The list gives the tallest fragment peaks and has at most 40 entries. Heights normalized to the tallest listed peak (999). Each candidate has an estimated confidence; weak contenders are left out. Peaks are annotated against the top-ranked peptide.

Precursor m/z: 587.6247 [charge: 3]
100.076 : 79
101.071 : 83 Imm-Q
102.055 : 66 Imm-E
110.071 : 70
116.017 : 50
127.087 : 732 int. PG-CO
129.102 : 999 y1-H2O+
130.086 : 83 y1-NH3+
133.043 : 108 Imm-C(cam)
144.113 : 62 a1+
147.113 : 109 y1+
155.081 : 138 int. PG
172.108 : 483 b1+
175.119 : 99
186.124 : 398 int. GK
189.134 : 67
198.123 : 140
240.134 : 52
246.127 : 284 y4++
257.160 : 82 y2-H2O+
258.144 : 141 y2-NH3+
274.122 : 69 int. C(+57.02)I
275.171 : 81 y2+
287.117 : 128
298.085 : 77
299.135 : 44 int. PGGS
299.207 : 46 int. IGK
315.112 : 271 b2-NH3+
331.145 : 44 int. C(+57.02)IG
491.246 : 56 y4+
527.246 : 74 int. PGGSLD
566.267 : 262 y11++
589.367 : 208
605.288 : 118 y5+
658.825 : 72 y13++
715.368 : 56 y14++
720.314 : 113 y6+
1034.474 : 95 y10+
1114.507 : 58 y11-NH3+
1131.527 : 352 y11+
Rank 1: (+43.01)-KC(+57.02)IGKPGGSLDNSEQK, 0.99
Mods: carbamylation on the N-terminus and carbamidomethylation on C2 | Intensity explained: 85% | Cleavages seen: 10 of 15 | Protein: Mitochondrial import inner membrane translocase subunit Tim13 (TIMM13, Q9Y5L4) | Residues: 49-64 | Taxon: Homo sapiens | Measured neutral mass: 1759.852 Da | Residues the ladder does not order: G4-K5, G7-L10, S13-E14

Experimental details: The sample under study is from Homo sapiens. The study compares the proteins secreted by human tracheal/bronchial epithelial cells (hBEC) and small airway epithelial cells (hSAEC), with and without RSV infection. It profiles both culture supernatants and isolated exosomes. A workflow set up in telomerase-immortalized cells was then applied to three independently derived primary cultures. Digestion: trypsin. The data were collected using HCD fragmentation.